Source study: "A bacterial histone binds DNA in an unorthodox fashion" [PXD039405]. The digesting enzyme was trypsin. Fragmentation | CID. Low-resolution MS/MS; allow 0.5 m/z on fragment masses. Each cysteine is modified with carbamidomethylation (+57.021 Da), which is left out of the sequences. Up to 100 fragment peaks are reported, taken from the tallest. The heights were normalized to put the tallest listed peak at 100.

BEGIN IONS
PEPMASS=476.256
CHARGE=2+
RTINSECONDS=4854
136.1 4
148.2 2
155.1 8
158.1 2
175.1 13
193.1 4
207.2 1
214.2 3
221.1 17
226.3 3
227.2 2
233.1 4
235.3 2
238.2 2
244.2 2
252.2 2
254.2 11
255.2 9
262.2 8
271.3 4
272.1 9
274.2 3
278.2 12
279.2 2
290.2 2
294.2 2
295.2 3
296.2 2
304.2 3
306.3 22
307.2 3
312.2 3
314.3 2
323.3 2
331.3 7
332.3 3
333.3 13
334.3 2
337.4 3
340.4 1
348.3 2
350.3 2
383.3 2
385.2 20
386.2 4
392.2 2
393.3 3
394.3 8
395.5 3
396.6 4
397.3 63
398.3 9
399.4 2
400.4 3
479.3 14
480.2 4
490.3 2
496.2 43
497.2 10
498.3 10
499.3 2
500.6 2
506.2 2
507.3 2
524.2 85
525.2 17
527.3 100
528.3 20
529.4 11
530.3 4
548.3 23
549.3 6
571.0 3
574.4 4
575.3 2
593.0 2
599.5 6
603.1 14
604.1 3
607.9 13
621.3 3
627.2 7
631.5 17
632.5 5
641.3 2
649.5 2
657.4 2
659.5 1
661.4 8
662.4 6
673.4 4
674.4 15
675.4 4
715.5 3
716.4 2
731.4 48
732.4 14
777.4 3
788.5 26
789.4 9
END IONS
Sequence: YGGFVPGVR
Posterior probability: 99%
Mods: none | Calculated mass: 950.4974 Da | Explained intensity: 49% | Bonds covered: 8 of 8 | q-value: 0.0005 | Protein match: Protein translocase subunit SecY (secY, Q6MJ32) | Residues: 346-354 | Taxon: Bdellovibrio bacteriovorus
Fragment annotation:
158.1,y1-NH3
175.1,y1
193.1,a2
221.1,b2
274.2,y2
278.2,b3
331.3,y3
496.2,a5
524.2,b5
525.2,b5+i
527.3,y5
528.3,y5+i
621.3,b6
674.4,y6
675.4,y6+i
731.4,y7
732.4,y7+i
777.4,b8
788.5,y8
789.4,y8+i